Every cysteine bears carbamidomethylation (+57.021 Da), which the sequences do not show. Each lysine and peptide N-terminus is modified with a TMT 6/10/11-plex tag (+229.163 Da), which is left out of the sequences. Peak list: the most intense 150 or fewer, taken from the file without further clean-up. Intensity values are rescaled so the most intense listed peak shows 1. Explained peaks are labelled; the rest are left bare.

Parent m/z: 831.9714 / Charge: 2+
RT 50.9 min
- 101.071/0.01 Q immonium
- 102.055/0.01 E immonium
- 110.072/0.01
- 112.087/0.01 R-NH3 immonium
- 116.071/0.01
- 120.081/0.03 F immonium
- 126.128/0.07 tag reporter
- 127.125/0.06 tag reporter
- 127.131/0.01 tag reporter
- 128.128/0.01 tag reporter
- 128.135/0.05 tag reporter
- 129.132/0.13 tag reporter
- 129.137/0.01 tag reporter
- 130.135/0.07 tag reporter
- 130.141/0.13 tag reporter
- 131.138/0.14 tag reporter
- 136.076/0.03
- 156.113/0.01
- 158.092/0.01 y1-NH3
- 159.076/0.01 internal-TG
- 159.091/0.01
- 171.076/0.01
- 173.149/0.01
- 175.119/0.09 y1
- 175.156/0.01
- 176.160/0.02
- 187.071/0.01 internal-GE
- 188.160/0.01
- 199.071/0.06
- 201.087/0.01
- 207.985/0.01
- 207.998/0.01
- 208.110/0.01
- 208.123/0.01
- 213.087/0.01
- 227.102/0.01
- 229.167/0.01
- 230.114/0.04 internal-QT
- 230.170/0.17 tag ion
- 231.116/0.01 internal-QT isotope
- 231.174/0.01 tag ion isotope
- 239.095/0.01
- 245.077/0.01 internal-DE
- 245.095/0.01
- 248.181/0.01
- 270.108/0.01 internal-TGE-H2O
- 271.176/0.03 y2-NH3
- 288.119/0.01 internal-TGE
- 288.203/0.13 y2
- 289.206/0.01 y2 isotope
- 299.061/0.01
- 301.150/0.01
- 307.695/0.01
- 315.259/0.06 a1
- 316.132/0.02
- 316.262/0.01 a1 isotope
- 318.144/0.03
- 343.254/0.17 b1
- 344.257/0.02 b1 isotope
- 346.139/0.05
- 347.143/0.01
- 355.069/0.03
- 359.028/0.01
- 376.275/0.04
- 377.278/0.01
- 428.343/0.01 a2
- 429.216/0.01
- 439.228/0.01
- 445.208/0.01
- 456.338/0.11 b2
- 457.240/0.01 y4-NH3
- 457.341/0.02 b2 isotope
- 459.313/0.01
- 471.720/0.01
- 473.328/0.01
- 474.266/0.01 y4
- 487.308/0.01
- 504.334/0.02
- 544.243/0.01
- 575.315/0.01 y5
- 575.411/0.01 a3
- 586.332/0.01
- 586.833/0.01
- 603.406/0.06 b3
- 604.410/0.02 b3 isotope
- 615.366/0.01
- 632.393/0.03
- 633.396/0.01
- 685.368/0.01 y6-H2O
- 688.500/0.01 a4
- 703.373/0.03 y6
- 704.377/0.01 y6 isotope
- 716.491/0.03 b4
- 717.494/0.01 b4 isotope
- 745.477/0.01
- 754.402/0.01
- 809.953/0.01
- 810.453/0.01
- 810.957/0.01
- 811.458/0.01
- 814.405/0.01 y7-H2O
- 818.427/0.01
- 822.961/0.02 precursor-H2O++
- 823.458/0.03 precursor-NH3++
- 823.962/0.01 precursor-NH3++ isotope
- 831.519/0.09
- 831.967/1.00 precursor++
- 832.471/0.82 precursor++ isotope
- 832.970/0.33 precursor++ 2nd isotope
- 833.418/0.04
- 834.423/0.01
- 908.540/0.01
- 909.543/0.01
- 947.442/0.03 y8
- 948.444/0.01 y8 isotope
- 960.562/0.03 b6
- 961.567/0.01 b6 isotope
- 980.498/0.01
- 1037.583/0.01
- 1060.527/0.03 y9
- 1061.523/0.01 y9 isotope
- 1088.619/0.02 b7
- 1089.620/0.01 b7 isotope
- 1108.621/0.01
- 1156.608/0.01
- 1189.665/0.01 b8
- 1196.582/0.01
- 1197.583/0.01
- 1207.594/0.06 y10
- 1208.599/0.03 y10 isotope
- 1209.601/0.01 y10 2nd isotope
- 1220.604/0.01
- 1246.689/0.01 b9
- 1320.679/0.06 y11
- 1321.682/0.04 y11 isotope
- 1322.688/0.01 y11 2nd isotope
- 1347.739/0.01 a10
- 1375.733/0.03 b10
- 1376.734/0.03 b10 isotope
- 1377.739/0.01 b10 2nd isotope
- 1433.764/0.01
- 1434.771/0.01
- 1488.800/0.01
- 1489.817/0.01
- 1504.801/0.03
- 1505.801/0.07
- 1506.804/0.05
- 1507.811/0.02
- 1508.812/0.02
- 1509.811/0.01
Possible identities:
- LLFLDEQTGELR (0.99)
Modifications: only the fixed ones | Formula: C72[13C]4H124N17[15N]O23 | Error: +5.5 ppm | Observed mass: 1661.928 Da | Stretches of unproven order: D5-E6

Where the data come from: The sample comes from Oceanidesulfovibrio marinus. Sample conditions: run type: fraction series; strain: CS1; material: cells. Digest: trypsin. Fragment spectra were generated by HCD and measured on Q Exactive Plus.